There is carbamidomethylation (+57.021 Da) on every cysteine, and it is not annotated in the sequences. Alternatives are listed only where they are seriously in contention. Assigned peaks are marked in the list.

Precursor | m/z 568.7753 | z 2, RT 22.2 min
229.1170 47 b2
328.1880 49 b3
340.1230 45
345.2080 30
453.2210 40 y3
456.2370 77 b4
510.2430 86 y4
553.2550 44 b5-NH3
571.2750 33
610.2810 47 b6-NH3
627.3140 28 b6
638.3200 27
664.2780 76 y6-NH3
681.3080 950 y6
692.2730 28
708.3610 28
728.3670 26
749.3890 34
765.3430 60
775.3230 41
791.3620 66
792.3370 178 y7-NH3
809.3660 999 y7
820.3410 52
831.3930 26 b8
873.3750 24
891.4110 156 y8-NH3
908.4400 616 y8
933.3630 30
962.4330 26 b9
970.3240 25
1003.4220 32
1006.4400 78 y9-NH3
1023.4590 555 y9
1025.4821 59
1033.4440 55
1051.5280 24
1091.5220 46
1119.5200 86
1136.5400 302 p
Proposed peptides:
- IDVQNGGFMR [99%]
PTMs: none | Molecular formula: C48H77N15O15S | Calculated monoisotopic mass: 1135.5444 Da | Precursor mass error: -7.4 ppm | Share of listed intensity explained: 84% | Bonds covered: 8 of 9 | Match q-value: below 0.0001 | Protein: Pru domain-containing protein (PDIGIT_LOCUS1942, A0A9W4U5U0) | Protein's organism: Periconia digitata

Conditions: Biological source: Periconia digitata. Sample details: strain: Y3 (CNCM I-4278); material: mycelium. Enzyme used for proteolysis: trypsin. Note that the instrument was timsTOF Pro.